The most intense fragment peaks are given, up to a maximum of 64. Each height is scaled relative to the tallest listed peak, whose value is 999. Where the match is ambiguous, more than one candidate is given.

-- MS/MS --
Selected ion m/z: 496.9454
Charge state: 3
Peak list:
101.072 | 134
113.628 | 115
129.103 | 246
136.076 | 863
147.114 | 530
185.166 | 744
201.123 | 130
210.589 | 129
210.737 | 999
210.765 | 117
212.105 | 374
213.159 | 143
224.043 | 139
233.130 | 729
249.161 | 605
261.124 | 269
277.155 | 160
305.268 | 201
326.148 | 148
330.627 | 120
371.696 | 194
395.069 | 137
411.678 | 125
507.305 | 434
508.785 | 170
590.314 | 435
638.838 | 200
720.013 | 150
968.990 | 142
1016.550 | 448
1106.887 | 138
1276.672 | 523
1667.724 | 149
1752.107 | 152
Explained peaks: 136.076 (imm. Y), 185.166 (a2), 233.130 (int(PY-CO)), 249.161 (int(YL-CO)), 147.114 (y1), 1276.672 (y11), 1016.550 (y9), 590.314 (y10^2+), 507.305 (y4), 261.124 (int(PY)), 129.103 (y1-H2O), 638.838 (y11^2+), 508.785 (y9^2+), 277.155 (int(YL)), 213.159 (b2)
Suggested sequence: VLPYLEN(-17.03)GIGFRK
Conf.: 0.35
Neutral mass: 1487.814 Da

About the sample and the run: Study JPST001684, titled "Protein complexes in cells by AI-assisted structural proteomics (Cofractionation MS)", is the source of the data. The sample analysed here came from Bacillus subtilis subsp. subtilis str. 168. The protease used was trypsin. Instrument for these spectra: Q Exactive.